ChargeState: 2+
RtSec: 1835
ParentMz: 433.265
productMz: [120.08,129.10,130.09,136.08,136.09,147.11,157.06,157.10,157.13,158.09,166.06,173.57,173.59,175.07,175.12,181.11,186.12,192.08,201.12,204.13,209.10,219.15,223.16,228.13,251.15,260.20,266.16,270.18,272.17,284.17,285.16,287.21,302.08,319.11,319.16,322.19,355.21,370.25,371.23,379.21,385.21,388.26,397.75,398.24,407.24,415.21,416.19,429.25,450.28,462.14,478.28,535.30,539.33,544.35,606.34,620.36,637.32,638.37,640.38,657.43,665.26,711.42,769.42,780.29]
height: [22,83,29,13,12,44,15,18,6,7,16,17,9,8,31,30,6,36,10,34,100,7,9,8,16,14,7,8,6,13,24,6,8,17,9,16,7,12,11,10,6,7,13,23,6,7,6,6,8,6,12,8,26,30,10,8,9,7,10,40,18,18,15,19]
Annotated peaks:
| m/z | ion |
|---|---|
| 147.11 | y1 +K |
| 260.20 | y2 +I |
| 388.26 | y3 +Q |
| 544.35 | y5 +GV |
| 657.43 | y6 +L |
| 397.75 | y7^2 +H |
| 209.10 | b2 +AH |
| 322.19 | b3 +L |
| 379.21 | b4 +G |
| 478.28 | b5 +V |
| 606.34 | b6 +Q |
| 129.10 | y1-H2O |
| 130.09 | y1-NH3 |
| 370.25 | y3-H2O |
| 371.23 | y3-NH3 |
| 181.11 | a2 |
| 450.28 | a5 |
| 270.18 | internal LGV |
| 285.16 | internal GVQ |
| 398.24 | internal LGVQ |
| 407.24 | internal HLGV |
Putative peptide: AHLGVQIK (0.99)
Molecular formula: C39H68N12O10
Theoretical neutral mass: 864.5181 Da
Intensity explained: 49%
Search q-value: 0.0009
Protein match: Dolichyl-diphosphooligosaccharide--protein glycosyltransferase subunit 1 (Rpn1, Q91YQ5)
Location: 83-90
Protein's organism: Mus musculus
Precursor neutral mass: 864.515 Da
Specificity: one end was not made by the enzyme
Residues whose order the peaks leave open: none

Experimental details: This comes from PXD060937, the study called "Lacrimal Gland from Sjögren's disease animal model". Taxonomy: Mus musculus. Recorded for this sample: material: lacrimal gland; strain: BALB/c; health: healthy control; time: 38 weeks of age; extract: urea lysate, S-Trap tryptic digest. Protease: trypsin. Acquired on Orbitrap Fusion ETD with HCD.